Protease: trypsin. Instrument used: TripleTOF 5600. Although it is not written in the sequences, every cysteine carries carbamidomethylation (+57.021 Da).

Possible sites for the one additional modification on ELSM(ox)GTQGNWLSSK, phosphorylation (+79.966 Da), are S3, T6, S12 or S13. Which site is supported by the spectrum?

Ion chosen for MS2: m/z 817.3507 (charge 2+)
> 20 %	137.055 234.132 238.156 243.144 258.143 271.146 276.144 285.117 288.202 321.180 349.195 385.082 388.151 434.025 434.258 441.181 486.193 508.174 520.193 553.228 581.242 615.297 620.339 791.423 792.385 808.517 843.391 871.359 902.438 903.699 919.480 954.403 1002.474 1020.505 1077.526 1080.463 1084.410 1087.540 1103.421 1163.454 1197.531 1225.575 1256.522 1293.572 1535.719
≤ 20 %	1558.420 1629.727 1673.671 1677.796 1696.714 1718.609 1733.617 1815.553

The assignment to S3 agrees with y9 at 1020.505 and y10 at 1077.526, while the assignment to T6 does not. A fit to y3 at 321.180, y4 at 434.258 and y9 at 1020.505 is obtained with S3 and not with S12. Supporting ion data: y3 at 321.180, y4 at 434.258 and y9 at 1020.505. Fit: S3, not S13. S3 carries the modification: ELS(ph)M(ox)GTQGNWLSSK.

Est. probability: 99%
Labelled peaks: 321.180 -> y3, 434.258 -> y4, 620.339 -> y5, 1020.505 -> y9, 1077.526 -> y10, 902.438 -> y8-NH3, 1293.572 -> y12-H3PO4